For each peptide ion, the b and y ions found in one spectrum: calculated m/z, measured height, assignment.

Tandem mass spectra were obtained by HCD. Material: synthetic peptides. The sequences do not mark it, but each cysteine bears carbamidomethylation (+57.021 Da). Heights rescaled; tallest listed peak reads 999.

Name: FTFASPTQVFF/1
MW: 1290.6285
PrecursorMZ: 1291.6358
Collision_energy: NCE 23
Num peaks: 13
396.192 10 b3
467.229 20 b4
540.282 30 y4
554.261 50 b5
651.314 10 b6
738.382 799 y6
752.361 60 b7
825.414 270 y7
880.420 250 b8
896.451 70 y8
979.488 999 b9
1043.520 80 y9
1126.557 410 b10

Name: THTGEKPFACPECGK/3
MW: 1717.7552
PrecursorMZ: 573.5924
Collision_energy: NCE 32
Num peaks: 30
147.113 60 y1
204.134 80 y2
239.114 999 b2
295.634 40 y5^2
340.162 130 b3
364.165 270 y3
375.649 20 y6^2
376.190 30 b7^2
397.183 20 b4
449.725 20 b8^2
485.243 40 b9^2
493.208 50 y4
526.226 70 b5
533.228 190 y9^2
565.258 70 b10^2
590.260 769 y5
597.276 130 y10^2
654.321 60 b6
661.797 10 y11^2
678.306 30 b12^2
690.308 130 y12^2
740.832 629 y13^2
750.291 240 y6
786.832 10 b14^2
809.361 20 y14^2
821.328 280 y7
968.396 170 y8
1065.449 619 y9
1129.510 30 b10
1193.544 20 y10

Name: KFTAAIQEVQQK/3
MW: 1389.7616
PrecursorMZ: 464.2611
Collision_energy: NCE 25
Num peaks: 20
147.113 40 y1
251.653 30 y4^2
260.150 10 b5^2
275.171 80 y2
276.171 20 b2
316.692 50 b6^2
377.218 20 b3
380.203 70 y6^2
380.721 30 b7^2
403.230 110 y3
436.745 30 y7^2
445.243 20 b8^2
448.255 70 b4
502.298 250 y4
519.293 999 b5
631.341 619 y5
632.377 370 b6
759.400 330 y6
872.484 10 y7
889.478 60 b8

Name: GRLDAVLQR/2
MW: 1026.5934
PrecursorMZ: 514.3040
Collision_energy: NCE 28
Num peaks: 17
175.119 559 y1
214.130 170 b2
303.178 90 y2
306.677 30 b6^2
327.214 40 b3
363.219 40 b7^2
407.743 30 y7^2
416.262 170 y3
442.241 799 b4
513.278 100 b5
515.330 150 y4
586.367 999 y5
612.346 400 b6
701.394 320 y6
725.430 380 b7
814.478 440 y7
853.489 440 b8

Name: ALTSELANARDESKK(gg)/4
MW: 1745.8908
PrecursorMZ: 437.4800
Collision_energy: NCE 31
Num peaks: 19
185.128 400 b2
261.156 360 y1
286.176 60 b3
389.251 60 y2
415.890 10 y10^3
438.730 20 y6^2
474.249 130 y7^2
476.283 80 y3
502.251 20 b5
531.270 420 y8^2
566.789 989 y9^2
605.325 50 y4
623.331 999 y10^2
687.852 839 y11^2
720.352 20 y5
731.368 579 y12^2
781.892 40 y13^2
1061.533 40 y8
1132.571 60 y9

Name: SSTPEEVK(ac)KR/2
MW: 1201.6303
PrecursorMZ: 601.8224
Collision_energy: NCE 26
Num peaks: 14
175.071 20 b2
175.119 30 y1
276.119 20 b3
303.214 10 y2
415.740 10 y6^2
464.267 999 y7^2
473.319 40 y3
514.790 300 y8^2
558.306 30 y9^2
572.388 40 y4
701.430 60 y5
830.473 30 y6
927.526 340 y7
1028.573 20 y8